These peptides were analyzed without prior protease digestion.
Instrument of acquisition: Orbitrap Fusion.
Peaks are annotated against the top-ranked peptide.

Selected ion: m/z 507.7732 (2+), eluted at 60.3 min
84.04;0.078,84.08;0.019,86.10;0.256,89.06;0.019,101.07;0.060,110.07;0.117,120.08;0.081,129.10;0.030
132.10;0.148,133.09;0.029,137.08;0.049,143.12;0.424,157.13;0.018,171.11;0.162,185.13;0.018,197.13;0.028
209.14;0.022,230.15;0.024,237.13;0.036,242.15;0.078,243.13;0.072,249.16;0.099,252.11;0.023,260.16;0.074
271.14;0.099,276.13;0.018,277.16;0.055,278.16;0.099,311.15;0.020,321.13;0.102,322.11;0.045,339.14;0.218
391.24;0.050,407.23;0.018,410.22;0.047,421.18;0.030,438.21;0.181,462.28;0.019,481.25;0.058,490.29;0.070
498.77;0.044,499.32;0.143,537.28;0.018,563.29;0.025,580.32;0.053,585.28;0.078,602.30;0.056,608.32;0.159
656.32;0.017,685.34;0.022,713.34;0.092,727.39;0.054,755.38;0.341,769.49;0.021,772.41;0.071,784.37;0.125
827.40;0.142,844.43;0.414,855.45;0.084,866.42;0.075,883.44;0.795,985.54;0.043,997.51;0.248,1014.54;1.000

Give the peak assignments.
84.04 = imm. Q-17; 86.10 = imm. L/I; 101.07 = imm. Q; 110.07 = imm. H; 120.08 = imm. F; 132.10 = y_1; 143.12 = a_2; 171.11 = b_2; 209.14 = internal-HV-28; 230.15 = a_3; 237.13 = internal-HV; 242.15 = y_2-18; 243.13 = y_2-17; 252.11 = internal-NH; 260.16 = y_2; 276.13 = internal-FQ; 321.13 = internal-SNH-18; 339.14 = internal-SNH; 407.23 = y_3; 438.21 = internal-VSNH; 498.77 = precursor-18^2; 580.32 = a_6; 608.32 = b_6; 727.39 = a_7; 755.38 = b_7; 827.40 = y_7-17; 844.43 = y_7; 855.45 = a_8; 866.42 = b_8-17; 883.44 = b_8; 1014.54 = precursor

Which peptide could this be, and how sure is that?
AVSNHVFQL
ID confidence: very strong, 99%

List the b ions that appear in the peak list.
b2, b6, b7 and b8.

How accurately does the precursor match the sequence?
Since the calculated m/z is 507.7720, the error works out to +2.4 ppm.

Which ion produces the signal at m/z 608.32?
Ion b_6 is the peak at m/z 608.32: the first 6 residues (AVSNHV), charge 1+.

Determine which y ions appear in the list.
y1, y2, y3 and y7.